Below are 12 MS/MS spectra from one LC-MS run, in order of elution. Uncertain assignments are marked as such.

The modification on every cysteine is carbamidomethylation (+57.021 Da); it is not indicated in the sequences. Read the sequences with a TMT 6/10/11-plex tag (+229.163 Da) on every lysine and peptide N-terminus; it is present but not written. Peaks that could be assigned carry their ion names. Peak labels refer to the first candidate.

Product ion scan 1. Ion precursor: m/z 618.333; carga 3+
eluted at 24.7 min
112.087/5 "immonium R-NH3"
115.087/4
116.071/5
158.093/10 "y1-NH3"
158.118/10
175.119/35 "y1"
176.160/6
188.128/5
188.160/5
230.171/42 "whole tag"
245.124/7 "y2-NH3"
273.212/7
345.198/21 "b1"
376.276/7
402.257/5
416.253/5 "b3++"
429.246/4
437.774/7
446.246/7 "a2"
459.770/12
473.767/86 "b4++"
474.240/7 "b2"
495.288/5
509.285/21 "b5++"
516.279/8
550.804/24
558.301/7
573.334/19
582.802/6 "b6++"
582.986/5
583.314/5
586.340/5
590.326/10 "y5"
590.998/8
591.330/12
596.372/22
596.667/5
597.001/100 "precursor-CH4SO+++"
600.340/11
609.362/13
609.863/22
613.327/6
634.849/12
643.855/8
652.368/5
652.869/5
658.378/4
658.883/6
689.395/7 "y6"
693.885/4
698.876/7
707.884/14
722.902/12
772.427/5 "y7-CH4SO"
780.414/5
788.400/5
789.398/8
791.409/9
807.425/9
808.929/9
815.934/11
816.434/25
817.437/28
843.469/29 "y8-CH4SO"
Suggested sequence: DEKDAM(ox)VSQLSR
Probability: 99%
Not ruled out: none in contention
Theoretical neutral mass: 1851.9766 Da
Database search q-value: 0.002

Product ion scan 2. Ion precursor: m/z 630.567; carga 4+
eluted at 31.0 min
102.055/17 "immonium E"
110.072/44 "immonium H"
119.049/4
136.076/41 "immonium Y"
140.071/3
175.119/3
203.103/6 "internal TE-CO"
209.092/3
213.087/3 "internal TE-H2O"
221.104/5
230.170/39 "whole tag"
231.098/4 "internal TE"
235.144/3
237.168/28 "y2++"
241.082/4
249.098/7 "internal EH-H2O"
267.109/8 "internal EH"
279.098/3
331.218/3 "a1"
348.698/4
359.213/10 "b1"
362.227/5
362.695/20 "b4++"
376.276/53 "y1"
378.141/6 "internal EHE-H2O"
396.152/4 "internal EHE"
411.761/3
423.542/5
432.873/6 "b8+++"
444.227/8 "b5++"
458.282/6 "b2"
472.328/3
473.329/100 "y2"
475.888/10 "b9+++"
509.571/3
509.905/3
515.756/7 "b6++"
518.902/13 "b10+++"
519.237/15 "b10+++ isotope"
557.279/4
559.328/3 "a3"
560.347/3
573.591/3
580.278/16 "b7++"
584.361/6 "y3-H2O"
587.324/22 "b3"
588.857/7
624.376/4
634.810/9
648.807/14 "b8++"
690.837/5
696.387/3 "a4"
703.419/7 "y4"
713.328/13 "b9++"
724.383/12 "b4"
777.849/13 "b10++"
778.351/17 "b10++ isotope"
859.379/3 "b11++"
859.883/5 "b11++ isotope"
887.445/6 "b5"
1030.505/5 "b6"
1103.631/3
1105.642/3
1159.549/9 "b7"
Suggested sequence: EVEHYE(me)EHEEYVTEPK
Probability: 90%
Not ruled out: none in contention
Theoretical neutral mass: 2518.2269 Da
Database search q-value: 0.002

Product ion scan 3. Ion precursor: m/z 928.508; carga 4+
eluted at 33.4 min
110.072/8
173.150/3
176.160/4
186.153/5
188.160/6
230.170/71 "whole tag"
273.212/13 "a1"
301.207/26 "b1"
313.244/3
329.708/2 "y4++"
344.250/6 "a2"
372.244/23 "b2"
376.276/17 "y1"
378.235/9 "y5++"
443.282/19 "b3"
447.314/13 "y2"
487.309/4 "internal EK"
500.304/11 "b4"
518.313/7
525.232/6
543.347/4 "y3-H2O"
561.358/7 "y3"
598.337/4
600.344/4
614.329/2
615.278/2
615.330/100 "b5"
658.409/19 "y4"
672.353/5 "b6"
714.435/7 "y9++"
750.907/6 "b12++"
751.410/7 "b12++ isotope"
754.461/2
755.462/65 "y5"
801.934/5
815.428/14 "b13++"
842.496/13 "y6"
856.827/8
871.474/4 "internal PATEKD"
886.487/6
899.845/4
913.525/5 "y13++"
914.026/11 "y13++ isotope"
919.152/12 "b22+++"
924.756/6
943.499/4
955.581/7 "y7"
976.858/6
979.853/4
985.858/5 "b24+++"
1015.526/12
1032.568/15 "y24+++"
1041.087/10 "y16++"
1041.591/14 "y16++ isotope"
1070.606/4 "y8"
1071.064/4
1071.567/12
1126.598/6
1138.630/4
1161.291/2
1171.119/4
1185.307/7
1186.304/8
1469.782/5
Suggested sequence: AAAGDGPSASEKEPSAPATEKDLSPPNAK isolated at M+1
Probability: 99%
Not ruled out: none in contention
Theoretical neutral mass: 3708.9982 Da
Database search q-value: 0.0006

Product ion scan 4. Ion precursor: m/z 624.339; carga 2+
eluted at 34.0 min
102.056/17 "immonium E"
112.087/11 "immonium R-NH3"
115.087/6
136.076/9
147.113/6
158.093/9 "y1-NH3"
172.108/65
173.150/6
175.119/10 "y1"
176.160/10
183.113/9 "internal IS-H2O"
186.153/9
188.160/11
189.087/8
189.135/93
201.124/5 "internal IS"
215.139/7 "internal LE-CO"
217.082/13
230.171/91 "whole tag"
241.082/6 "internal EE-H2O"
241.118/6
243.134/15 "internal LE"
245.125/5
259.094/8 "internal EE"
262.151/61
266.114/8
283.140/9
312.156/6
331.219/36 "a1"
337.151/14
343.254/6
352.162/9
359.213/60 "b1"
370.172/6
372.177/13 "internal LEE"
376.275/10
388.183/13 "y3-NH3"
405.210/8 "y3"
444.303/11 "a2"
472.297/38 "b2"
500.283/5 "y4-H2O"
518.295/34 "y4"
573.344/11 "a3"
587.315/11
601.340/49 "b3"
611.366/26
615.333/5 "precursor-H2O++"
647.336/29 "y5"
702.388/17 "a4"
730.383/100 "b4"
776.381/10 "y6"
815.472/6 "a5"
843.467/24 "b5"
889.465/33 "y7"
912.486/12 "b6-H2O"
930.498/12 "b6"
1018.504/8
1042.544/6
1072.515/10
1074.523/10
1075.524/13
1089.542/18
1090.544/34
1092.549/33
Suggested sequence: ELEEISE(me)R
Probability: 75%
Not ruled out: ELEEISER(me) [5%]; ELEELSER(me) [5%]

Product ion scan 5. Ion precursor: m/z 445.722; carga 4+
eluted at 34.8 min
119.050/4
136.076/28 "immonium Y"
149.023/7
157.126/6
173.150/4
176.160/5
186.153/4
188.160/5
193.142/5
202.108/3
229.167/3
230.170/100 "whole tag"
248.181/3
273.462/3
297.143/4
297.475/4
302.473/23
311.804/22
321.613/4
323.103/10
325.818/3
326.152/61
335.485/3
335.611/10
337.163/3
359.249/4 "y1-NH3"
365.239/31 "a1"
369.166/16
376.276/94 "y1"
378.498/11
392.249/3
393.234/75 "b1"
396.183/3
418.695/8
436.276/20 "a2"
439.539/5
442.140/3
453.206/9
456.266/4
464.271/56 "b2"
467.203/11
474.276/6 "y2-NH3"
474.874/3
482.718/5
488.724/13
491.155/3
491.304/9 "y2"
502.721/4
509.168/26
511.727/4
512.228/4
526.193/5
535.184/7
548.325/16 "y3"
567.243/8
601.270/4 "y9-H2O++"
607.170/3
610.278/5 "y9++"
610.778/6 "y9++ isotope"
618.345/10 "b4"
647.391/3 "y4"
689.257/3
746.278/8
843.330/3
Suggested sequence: YAPGYNAEVGDK with a calcium ion in place of two protons (+37.947 Da); the site is not settled
Probability: 90%
Not ruled out: none in contention

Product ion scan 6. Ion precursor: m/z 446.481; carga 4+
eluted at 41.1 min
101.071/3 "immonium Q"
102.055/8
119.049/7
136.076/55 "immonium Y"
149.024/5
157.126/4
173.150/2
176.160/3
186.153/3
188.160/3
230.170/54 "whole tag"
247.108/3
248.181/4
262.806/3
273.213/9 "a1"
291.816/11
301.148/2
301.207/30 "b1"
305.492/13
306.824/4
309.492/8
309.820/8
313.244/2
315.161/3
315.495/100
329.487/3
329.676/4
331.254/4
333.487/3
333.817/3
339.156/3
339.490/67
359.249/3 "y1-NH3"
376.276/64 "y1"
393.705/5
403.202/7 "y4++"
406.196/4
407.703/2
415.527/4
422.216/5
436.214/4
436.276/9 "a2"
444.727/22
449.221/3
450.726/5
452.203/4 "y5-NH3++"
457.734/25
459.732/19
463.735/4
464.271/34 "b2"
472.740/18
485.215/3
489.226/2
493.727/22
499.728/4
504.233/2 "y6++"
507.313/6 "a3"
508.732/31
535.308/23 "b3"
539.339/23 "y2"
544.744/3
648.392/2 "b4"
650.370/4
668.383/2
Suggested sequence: AYALQSDVEYK + a calcium ion in place of two protons (+37.947 Da) (site open)
Probability: 90%
Not ruled out: none in contention

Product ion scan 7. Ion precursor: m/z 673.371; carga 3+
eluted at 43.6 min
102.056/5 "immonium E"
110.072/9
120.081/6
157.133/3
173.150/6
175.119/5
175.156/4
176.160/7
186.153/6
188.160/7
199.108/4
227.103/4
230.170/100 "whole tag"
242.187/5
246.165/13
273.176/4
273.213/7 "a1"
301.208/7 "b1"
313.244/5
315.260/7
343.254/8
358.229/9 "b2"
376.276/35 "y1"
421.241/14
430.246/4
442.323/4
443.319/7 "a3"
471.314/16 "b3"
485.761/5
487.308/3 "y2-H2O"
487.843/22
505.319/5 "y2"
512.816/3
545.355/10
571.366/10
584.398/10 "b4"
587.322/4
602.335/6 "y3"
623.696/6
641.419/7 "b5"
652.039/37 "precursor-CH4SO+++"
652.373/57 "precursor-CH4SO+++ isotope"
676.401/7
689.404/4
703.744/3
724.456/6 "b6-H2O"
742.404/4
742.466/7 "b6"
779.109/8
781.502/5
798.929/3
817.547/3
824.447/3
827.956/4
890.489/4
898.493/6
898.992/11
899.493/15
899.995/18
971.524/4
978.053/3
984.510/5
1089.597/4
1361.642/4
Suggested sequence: AGLLGTLEEM(ox)RD(-h2o)EK
Probability: 85%
Not ruled out: none in contention
Theoretical neutral mass: 2017.0920 Da
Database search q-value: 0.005

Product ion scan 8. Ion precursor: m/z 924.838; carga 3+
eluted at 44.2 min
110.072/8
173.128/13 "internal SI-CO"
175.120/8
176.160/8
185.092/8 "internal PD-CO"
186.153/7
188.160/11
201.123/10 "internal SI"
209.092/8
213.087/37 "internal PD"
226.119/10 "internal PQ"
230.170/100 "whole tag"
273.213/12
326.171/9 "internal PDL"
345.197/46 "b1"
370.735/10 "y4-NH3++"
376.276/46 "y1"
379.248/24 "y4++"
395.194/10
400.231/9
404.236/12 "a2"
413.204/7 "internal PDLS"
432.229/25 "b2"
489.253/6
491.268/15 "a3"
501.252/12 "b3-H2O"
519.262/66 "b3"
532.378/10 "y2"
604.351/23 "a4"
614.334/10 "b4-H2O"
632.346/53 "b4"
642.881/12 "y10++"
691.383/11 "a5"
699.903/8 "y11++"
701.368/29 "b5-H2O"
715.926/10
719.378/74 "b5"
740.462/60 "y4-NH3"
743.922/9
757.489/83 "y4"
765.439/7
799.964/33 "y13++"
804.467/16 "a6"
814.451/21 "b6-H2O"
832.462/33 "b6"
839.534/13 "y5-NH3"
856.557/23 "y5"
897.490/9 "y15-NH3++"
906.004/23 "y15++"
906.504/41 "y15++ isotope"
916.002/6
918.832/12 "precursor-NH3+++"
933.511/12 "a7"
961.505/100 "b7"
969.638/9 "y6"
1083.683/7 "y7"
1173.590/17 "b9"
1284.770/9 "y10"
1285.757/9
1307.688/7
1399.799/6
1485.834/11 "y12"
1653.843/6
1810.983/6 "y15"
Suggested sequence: DSSISLEPDLSNGGSNIVPQRK isolated at M+1
Probability: 99%
Not ruled out: none in contention
Theoretical neutral mass: 2770.4867 Da
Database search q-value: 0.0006

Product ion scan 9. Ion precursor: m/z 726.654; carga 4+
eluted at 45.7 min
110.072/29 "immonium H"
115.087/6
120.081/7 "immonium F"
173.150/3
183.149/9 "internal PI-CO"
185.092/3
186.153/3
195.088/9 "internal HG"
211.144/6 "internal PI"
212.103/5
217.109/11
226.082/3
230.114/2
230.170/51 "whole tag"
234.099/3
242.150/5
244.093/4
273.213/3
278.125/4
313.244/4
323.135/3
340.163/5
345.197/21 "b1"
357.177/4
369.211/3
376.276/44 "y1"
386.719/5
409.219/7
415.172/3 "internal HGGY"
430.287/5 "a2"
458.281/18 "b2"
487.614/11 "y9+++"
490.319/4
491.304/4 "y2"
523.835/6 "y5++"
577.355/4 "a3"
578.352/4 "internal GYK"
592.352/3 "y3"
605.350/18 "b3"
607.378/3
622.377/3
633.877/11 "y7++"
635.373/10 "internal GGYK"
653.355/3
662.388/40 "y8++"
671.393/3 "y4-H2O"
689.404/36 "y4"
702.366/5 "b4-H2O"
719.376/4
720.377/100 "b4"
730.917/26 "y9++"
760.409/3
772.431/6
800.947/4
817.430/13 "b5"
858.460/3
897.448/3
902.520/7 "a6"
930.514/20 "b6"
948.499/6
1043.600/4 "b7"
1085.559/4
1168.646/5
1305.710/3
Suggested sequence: DLFDPIIQ(deam)DRHGGYKPTDK
Probability: 65%
Not ruled out: DLFDPIIQDRHGGYKPTDK isolated at M+1 [20%]
A deamidated peptide is hard to tell from a heavier isotope of the unmodified one.

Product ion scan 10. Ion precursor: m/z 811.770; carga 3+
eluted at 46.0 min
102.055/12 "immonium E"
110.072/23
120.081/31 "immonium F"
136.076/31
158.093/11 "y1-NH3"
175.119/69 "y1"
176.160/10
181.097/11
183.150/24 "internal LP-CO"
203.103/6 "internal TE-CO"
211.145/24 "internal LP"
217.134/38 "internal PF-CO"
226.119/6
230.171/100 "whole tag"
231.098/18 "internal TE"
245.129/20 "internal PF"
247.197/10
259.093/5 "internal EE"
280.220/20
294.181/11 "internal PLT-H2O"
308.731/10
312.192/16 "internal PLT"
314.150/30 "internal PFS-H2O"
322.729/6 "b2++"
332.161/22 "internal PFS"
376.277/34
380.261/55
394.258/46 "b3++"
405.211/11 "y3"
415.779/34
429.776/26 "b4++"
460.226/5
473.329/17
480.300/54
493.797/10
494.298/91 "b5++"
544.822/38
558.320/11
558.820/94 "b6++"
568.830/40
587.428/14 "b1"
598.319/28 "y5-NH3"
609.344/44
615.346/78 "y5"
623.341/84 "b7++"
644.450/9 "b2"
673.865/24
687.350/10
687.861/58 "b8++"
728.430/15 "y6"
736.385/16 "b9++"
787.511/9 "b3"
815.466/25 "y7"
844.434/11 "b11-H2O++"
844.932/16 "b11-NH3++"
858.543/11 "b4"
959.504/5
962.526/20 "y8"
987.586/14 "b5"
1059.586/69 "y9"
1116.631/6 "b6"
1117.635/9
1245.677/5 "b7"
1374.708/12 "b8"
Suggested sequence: KGE(me)AEEEEPFSLPLTER
Probability: 90%
Not ruled out: none in contention
Theoretical neutral mass: 2432.2841 Da
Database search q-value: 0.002

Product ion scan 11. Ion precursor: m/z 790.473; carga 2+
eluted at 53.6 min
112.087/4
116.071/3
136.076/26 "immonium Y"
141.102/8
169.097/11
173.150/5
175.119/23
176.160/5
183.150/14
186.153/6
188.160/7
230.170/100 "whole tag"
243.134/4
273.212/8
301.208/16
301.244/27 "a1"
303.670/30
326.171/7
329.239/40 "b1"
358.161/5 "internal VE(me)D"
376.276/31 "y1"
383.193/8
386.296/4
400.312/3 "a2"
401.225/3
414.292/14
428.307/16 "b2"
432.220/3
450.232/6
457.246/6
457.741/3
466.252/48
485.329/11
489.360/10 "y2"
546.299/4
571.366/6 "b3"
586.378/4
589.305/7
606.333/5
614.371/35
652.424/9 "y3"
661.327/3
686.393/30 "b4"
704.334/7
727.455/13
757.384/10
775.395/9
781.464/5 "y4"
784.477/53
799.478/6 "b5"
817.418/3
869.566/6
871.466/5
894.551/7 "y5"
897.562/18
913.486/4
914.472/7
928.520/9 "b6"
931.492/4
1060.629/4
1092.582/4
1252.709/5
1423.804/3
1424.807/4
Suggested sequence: VVE(me)DIEYLK
Probability: 90%
Not ruled out: none in contention
Theoretical neutral mass: 1578.9275 Da
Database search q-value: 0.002

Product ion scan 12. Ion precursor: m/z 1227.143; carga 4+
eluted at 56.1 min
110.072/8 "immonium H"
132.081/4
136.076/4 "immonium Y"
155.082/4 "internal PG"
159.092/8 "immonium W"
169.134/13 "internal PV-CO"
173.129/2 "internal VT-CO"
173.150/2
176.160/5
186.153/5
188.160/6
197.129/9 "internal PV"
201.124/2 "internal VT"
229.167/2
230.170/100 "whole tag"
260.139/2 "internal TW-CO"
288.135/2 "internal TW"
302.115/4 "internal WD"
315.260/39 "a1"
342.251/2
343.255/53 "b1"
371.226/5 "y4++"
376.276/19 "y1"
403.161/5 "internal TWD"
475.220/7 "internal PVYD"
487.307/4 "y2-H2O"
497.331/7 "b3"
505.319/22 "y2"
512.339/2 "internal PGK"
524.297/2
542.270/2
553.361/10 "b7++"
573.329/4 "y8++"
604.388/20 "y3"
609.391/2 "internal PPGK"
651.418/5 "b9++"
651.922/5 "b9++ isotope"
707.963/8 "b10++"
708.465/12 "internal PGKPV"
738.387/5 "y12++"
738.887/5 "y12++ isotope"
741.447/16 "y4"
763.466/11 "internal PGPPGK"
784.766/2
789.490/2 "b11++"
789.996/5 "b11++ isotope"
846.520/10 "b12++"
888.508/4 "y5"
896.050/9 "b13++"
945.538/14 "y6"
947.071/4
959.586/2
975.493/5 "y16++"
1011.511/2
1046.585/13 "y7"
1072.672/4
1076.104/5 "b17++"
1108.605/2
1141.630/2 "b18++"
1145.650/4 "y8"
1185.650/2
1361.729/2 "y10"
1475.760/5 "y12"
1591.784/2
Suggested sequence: IPGPPGKPVIYNVTSDGMSLTWDAPVYDGGSEVTGFHVEK isolated at M+1
Probability: 99%
Not ruled out: none in contention
Theoretical neutral mass: 4903.5351 Da
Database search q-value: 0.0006

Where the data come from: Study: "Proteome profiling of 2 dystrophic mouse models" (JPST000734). Source species: Mus musculus. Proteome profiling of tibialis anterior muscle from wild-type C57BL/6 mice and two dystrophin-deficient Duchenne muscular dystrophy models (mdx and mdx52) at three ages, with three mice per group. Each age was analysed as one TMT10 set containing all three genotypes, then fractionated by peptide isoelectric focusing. The protease here was trypsin. The mass spectrometer used was Q Exactive, with HCD as the fragmentation method.